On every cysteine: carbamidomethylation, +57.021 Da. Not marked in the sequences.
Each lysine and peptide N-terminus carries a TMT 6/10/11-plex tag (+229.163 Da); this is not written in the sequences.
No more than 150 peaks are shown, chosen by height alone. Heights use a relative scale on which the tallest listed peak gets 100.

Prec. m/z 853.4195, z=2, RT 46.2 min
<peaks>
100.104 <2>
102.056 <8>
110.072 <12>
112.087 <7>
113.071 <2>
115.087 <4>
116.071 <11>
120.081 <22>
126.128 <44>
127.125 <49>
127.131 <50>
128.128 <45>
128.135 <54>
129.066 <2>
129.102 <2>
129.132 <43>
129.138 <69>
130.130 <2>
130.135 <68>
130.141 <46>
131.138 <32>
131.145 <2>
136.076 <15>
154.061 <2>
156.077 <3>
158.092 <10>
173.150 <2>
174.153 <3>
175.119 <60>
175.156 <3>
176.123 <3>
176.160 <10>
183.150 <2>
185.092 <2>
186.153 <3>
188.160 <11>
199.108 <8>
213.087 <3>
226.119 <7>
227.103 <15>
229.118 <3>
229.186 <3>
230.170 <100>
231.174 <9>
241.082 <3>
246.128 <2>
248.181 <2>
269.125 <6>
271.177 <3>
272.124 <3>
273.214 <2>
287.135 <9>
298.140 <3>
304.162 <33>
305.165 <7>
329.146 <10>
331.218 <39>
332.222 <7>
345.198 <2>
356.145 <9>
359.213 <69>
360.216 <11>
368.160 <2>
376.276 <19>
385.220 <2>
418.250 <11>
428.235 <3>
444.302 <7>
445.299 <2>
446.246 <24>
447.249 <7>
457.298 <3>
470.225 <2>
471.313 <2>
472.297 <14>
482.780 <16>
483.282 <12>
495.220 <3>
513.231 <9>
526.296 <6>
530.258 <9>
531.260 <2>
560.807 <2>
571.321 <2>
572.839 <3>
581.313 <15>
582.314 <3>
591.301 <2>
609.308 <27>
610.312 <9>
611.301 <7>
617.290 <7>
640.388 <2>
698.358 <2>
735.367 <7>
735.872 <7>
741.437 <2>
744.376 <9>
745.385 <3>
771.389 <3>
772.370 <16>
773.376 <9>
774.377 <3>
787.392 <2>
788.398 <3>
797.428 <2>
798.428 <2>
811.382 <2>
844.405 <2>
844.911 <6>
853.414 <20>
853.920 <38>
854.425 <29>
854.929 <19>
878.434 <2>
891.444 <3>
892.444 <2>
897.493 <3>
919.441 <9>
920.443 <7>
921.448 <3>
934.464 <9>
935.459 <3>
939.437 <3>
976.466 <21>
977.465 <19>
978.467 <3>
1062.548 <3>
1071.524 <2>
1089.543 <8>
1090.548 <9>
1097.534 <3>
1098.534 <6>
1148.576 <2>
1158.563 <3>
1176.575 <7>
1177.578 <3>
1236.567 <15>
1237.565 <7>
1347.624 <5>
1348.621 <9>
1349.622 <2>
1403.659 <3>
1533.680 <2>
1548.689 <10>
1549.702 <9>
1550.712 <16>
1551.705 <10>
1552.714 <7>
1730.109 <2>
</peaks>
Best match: ESYYFGLSPEER - near certain
Molecular formula: C75[13C]4H113N16[15N]O25
Theoretical neutral mass: 1704.8198 Da
Error: +2.7 ppm
Organism: Mus musculus
Precursor neutral mass: 1704.824 Da
Fragment ions:
175.119,y1
304.162,y2
530.258,y4
617.290,y5
787.392,y7
934.464,y8
1097.534,y9
1347.624,y11
359.213,b1
446.246,b2
609.308,b3
772.370,b4
919.441,b5
976.466,b6
1089.543,b7
1176.575,b8
158.092,y1-NH3
287.135,y2-NH3
513.231,y4-NH3
428.235,b2-H2O
591.301,b3-H2O
1158.563,b8-H2O
331.218,a1
418.250,a2
581.313,a3
744.376,a4
891.444,a5
1148.576,a8
844.405,parent-H2O++
844.911,parent-NH3++
853.414,parent++
185.092,int. SP
199.108,int. PE-CO
227.103,int. PE
356.145,int. PEE
368.160,int. YFG
102.056,imm E
112.087,imm R-NH3
120.081,imm F
136.076,imm Y
230.170,cleaved tag
126.128,tag reporter
127.125,tag reporter
127.131,tag reporter
128.128,tag reporter
128.135,tag reporter
129.132,tag reporter
129.138,tag reporter
130.130,tag reporter
130.135,tag reporter
130.141,tag reporter
131.138,tag reporter
131.145,tag reporter
176.123,y1 iso1
231.174,cleaved tag iso1
305.165,y2 iso1
332.222,a1 iso1
360.216,b1 iso1
447.249,b2 iso1
531.260,y4 iso1
582.314,a3 iso1
610.312,b3 iso1
745.385,a4 iso1
773.376,b4 iso1
774.377,b4 iso2
853.920,parent++ iso1
854.425,parent++ iso2
854.929,parent++ iso3
892.444,a5 iso1
920.443,b5 iso1
921.448,b5 iso2
977.465,b6 iso1
978.467,b6 iso2
1090.548,b7 iso1
1177.578,b8 iso1
1348.621,y11 iso1
1349.622,y11 iso2

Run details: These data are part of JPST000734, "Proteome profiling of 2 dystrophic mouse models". Species: Mus musculus. Recorded for this sample: strain: C57BL/6 background; material: tibialis anterior muscle; health: mixed: healthy and Duchenne muscular dystrophy models; time: 80 weeks of age; multiplexed genotypes: wild type, mdx, mdx52 (3 mice each); fraction: IEF fraction 31. Peptides were produced with trypsin as the protease. For these measurements the instrument was Q Exactive and fragmentation was done by HCD.